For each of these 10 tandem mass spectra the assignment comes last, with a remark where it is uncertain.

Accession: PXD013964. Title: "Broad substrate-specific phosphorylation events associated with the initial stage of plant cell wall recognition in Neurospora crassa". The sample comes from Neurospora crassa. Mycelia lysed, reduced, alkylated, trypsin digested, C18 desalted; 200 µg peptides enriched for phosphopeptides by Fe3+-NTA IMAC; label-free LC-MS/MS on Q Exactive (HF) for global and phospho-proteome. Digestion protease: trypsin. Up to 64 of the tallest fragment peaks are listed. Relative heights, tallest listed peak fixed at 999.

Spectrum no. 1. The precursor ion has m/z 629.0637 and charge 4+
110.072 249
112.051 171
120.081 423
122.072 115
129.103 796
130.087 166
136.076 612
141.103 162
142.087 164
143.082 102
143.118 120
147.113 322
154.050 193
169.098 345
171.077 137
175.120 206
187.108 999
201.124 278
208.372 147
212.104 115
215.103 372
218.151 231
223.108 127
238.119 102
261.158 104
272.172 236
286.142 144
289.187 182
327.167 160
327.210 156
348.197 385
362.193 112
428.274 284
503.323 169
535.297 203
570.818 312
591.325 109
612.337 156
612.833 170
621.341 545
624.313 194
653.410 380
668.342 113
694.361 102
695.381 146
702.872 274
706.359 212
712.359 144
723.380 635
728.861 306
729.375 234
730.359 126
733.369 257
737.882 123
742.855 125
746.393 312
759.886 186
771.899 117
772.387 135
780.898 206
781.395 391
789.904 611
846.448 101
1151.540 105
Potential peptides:
* KT[Phospho]NGPGSVISSYTATTARPDRPR as its M+1 isotope [90%]
Mods: phosphorylation on T2
Cleavages seen: 10 of 22
Peaks accounted for: y1 = 175.120; y2 = 272.172; y3 = 428.274; y9^2 = 535.297; y10^2 = 570.818; y11^2 = 621.341; y12^2 = 702.872; y13^2 = 746.393; y14^2 = 789.904; y15^2 = 846.448; y11-H2O^2 = 612.337; y11-NH3^2 = 612.833; y12-NH3^2 = 694.361; y13-NH3^2 = 737.882; y14-H2O^2 = 780.898; y14-NH3^2 = 781.395; b8-H3PO4 = 723.380; b8-H3PO4^2 = 362.193; precursor-H2O^4 = 624.313; internal GPG = 212.104; Y immonium = 136.076

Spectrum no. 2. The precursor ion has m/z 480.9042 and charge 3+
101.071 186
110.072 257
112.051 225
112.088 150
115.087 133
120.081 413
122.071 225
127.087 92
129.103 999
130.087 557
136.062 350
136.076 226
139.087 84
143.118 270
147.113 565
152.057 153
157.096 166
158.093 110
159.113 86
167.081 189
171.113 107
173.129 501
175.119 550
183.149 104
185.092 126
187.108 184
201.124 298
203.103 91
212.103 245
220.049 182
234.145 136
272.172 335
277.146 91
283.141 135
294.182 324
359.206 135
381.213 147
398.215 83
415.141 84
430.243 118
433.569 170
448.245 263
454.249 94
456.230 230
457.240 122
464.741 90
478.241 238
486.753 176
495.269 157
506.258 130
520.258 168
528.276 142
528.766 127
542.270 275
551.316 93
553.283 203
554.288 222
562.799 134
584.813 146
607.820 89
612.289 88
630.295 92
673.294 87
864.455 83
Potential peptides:
* KPNFDRQGT[Phospho]VAK [55%]
Peaks accounted for: y1 = 147.113; y3^2 = 159.113; b10^2 = 612.289; y1-H2O = 129.103; y1-NH3 = 130.087; y2-NH3 = 201.124; y11-H3PO4^2 = 607.820; precursor-H3PO4^3 = 448.245; Q immonium = 101.071; R-NH3 immonium = 112.088; F immonium = 120.081

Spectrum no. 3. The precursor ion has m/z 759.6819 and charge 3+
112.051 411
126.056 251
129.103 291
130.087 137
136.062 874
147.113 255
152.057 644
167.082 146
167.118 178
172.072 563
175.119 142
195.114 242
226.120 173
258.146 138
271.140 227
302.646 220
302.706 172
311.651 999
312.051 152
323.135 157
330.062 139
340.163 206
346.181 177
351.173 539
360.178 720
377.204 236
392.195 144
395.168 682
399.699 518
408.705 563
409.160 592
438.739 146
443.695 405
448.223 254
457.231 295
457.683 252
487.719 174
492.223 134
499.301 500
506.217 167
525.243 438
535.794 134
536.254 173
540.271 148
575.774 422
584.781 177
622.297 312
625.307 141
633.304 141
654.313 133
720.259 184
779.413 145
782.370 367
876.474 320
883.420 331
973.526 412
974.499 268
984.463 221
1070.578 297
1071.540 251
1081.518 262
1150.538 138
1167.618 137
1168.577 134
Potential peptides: unknown

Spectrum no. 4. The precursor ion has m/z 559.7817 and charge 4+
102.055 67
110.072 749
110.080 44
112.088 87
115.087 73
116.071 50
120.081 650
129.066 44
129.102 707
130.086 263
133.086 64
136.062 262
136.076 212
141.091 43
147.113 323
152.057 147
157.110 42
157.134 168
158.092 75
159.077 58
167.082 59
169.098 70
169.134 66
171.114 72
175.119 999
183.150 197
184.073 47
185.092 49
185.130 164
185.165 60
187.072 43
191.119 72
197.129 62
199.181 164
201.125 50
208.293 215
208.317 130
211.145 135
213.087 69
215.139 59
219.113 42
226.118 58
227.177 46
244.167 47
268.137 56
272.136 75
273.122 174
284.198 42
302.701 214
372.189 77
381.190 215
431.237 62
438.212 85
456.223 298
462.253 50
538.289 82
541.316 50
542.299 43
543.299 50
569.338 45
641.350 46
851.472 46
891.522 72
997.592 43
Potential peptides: no confident match

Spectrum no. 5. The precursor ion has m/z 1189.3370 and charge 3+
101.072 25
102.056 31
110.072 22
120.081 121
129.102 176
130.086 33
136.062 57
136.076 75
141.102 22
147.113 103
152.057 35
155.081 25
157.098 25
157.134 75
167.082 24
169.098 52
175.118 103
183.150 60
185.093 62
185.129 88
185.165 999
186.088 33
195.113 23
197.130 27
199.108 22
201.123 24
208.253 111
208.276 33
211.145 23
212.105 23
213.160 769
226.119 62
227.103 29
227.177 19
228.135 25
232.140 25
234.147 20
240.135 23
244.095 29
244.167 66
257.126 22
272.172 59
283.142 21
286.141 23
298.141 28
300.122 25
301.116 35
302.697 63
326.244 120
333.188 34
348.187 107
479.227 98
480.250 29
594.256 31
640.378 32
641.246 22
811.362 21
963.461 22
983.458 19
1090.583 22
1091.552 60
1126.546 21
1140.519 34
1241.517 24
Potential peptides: unassigned

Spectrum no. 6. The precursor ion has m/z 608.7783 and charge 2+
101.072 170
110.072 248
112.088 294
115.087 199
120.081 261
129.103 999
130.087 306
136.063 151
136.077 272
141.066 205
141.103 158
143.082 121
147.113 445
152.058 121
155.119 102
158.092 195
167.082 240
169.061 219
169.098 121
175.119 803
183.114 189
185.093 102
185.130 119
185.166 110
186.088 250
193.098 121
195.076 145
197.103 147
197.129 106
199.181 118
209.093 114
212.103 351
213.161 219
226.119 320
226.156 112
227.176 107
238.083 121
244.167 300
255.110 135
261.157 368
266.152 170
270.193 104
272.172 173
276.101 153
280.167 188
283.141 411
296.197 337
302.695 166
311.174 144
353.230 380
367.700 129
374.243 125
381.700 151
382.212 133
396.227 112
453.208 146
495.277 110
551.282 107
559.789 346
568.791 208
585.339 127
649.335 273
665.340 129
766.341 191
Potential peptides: not identified

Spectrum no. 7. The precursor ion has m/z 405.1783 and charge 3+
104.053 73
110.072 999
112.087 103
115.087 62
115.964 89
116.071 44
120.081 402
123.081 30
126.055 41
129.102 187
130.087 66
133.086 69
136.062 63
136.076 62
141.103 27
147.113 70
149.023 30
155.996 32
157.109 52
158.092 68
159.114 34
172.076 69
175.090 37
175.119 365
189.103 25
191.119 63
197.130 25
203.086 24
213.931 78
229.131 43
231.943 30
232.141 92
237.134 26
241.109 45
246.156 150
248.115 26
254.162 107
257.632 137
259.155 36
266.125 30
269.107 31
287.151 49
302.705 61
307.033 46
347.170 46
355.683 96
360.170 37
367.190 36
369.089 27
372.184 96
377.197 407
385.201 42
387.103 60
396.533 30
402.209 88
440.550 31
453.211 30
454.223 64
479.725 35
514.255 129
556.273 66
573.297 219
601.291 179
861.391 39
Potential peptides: not identified

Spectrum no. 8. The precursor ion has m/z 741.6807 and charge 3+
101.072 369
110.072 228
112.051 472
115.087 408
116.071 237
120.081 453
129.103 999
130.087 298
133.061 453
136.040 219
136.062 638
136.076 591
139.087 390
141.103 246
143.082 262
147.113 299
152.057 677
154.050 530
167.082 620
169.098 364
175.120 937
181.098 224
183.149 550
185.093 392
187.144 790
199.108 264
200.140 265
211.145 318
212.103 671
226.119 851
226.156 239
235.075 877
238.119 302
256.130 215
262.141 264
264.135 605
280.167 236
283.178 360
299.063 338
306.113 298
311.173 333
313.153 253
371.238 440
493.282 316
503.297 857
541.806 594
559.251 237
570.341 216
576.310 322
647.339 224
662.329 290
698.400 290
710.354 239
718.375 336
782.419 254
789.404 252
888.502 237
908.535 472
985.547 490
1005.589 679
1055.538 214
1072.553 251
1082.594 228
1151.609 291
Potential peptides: none found

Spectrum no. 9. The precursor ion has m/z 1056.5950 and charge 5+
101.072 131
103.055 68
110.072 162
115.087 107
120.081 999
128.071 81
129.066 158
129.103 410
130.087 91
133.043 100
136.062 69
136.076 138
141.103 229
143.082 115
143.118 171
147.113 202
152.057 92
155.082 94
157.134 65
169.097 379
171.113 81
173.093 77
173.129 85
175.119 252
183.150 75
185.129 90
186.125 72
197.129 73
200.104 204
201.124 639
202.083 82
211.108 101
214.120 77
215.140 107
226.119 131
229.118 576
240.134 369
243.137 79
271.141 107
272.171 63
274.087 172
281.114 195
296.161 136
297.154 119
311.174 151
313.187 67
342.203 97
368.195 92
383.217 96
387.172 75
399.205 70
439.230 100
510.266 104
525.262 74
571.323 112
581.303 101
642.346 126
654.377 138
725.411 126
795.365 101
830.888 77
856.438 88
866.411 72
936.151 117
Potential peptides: no reliable match

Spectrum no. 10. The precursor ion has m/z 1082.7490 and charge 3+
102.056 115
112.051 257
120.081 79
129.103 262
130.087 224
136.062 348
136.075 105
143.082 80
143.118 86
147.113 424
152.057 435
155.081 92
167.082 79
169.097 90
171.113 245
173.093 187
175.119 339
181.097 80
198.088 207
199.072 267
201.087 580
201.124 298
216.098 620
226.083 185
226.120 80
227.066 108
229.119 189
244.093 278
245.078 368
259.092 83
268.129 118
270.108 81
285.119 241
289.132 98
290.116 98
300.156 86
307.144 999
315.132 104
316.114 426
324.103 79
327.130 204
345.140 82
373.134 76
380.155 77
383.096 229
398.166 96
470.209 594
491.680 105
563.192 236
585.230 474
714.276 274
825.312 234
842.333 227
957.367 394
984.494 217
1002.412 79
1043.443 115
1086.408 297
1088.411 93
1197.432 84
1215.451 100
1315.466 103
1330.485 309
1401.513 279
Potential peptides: unassigned